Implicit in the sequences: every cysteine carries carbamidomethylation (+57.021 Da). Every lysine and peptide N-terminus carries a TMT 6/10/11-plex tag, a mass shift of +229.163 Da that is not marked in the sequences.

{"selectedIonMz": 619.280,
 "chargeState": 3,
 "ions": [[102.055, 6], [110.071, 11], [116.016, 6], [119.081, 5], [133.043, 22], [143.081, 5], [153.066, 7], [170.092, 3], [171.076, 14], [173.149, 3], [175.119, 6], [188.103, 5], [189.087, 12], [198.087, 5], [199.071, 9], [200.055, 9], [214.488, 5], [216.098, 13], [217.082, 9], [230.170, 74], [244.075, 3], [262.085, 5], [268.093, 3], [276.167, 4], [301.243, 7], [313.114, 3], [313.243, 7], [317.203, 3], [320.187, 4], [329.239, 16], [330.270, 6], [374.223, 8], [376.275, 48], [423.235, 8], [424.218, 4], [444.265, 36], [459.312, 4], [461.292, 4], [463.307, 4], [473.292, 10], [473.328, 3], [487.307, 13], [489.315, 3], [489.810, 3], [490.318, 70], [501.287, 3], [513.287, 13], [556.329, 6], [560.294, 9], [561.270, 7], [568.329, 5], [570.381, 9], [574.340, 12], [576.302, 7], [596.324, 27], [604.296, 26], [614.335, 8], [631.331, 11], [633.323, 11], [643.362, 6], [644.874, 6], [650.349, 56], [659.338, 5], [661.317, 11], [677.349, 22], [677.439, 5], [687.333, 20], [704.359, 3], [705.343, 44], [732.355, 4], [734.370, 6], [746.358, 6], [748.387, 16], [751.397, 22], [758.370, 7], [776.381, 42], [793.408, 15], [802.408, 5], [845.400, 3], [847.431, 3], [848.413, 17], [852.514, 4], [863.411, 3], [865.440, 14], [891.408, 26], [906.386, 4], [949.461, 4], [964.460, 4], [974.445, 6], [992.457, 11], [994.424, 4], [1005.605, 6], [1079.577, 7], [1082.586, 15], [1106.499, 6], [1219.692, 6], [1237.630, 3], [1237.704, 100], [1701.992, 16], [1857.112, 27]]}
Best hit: SGLSCESCDAHFTR
How sure: high, 90%
Modifications: only the fixed ones | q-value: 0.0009 | Organism: Homo sapiens | Precursor neutral mass: 1854.818 Da
Peaks accounted for:
102.055  imm E
110.071  imm H
133.043  imm C(cam)
175.119  y1
230.170  intact tag
276.167  y2
317.203  b1
374.223  b2
423.235  y3
459.312  a3
487.307  b3
556.329  b4-H2O
560.294  y4
574.340  b4
631.331  y5
734.370  b5
746.358  y6
845.400  b6-H2O
863.411  b6
906.386  y7

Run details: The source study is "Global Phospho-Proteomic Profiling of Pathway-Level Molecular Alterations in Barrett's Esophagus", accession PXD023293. Taxon: Homo sapiens. Recorded for this sample: material: esophageal biopsy; multiplexed: Barrett's esophagus, paired adjacent normal and non-Barrett's control biopsies. Digestion enzyme: trypsin. What were the spectra measured on? Q Exactive HF-X. The peak lists were processed by MaxQuant, which moves fragments of known charge to their 1+ m/z.